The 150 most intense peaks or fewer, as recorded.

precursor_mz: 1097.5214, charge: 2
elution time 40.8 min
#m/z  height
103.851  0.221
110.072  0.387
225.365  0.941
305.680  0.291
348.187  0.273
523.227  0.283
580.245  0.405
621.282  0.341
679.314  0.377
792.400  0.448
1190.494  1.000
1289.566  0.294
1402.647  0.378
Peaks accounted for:
- y3, 348.187
- y6, 621.282
- y11, 1190.494
- y12, 1289.566
- y13, 1402.647
- b4, 523.227
- b5, 580.245
- b6, 679.314
- b7, 792.400
- immonium H, 110.072
ID: (carb)-NLDHGVLLVGYGYEGTDSNK
Confidence: low, 40%
Alternatives: something unlisted - low, 60%

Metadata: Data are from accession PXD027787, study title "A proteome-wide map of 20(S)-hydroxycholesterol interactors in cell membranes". The sample material stems from Mus musculus. Recorded for this sample: strain: NIH3T3; material: cell lysate; extract: biotinylated 20(S)-hydroxycholesterol probe pulldown. The protease here was trypsin. Peptides were fragmented with HCD.